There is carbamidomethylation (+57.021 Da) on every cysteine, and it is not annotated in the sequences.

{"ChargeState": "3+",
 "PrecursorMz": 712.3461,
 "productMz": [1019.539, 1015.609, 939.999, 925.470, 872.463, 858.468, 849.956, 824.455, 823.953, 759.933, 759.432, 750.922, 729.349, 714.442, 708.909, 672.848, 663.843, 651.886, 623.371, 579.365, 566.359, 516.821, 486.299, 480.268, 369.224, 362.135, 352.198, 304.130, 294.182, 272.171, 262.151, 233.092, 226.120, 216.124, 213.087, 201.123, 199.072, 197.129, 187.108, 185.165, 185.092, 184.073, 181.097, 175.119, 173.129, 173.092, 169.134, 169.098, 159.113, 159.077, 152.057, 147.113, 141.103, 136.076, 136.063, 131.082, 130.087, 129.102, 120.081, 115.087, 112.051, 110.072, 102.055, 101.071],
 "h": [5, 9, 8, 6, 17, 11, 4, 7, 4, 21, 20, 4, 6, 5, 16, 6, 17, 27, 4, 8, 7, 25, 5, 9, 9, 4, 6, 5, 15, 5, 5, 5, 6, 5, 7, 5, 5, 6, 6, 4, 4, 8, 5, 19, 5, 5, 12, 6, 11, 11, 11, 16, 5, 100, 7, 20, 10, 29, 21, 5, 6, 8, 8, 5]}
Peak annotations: 136.076 immonium Y | 651.886 y12++ | 516.821 y9++ | 759.933 y14++ iso1 | 131.082 a2+ | 759.432 y14++ | 175.119 y1+ | 708.909 y13++ | 169.134 int VP-CO | 159.077 b2+ | 858.468 y16-H3PO4++ | 1015.609 y9-NH3+ | 369.224 y3+ | 939.999 y17-H3PO4++ | 102.055 immonium E | 579.365 y5+ | 824.455 y15++ iso1 | 566.359 y10++ | 352.198 y3-NH3+ | 197.129 int VP | 201.123 int SL | 304.130 b3-H2O+ | 272.171 y2+ | 173.129 int SL-CO | 750.922 y14-NH3++ | 623.371 y11++ | 823.953 y15++ | 185.092 int PS
Peptide matches:
#1 SAYS[+79.9663]ETNGNVPSLRPLPPR (very strong)
Elemental formula: C89H144N27O32P | Calculated mass: 2134.0208 Da | Precursor error: -2.0 ppm | Matched intensity: 56% | Backbone bonds with an ion: 12 of 18 | Protein match: polynucleotide adenylyltransferase (NCU00538, Q7SDK6) | Residues: 217-235 | Species: Neurospora crassa | Measured neutral mass: 2134.016 Da | Order taken from the database: S1-A2, Y3-S4, P11-R14, P15-L16

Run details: Species of origin: Neurospora crassa. The sample: strain: FGSC 2489; genotype: wild type; medium: Vogel's salts, pre-grown on 2% sucrose; treatment: cellobiose; dose: 0.5%; time: 2 minute; extract: IMAC phosphopeptide enrichment. Protease: trypsin. Note that the instrument was Q Exactive.